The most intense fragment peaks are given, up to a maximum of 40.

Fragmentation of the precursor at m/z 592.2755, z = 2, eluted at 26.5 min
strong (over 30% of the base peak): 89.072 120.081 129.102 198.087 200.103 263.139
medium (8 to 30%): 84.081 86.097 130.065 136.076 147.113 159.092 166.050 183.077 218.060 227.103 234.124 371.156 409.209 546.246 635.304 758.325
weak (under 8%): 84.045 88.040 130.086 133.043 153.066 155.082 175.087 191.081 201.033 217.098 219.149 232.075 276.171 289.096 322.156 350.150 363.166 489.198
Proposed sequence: AQYWPEFDK
Confidence in the match: 0.99
Molecular formula: C57H74N12O16
Precursor mass error: +1.6 ppm
Intensity explained: 43%
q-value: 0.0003
Order taken from the database: A1-Q2, P5-E6, F7-D8
Fragment matches: 84.045 = immonium E-H2O, 84.081 = immonium K-NH3, 88.040 = immonium D, 120.081 = immonium F, 129.102 = y1-H2O, 130.086 = y1-NH3, 136.076 = immonium Y, 147.113 = y1, 159.092 = immonium W, 183.077 = b2-NH3, 200.103 = b2, 363.166 = b3, 409.209 = y3, 489.198 = int(PEFD), 635.304 = y5

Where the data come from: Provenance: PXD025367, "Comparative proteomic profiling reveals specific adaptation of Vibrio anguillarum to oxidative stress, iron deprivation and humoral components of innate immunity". The sample under study is from Vibrio anguillarum. The study examines how the fish pathogen Vibrio anguillarum adapts its proteome to conditions mimicking vibriosis: growth phase, oxidative stress, iron limitation and exposure to salmon serum (complement). Cell pellets and secretomes were profiled by label-free proteomics. Cultures in LB with 2% salt (LBs20) at 25°C harvested at several OD600 values or grown in M9va with salmon serum; pellet and secretome separated, bead homogenization, TCA precipitation, trypsin digestion, nanoLC-MS/MS on Ultimate 3000 with Q Exactive. The proteins were cleaved with trypsin. Acquired on Q Exactive with HCD.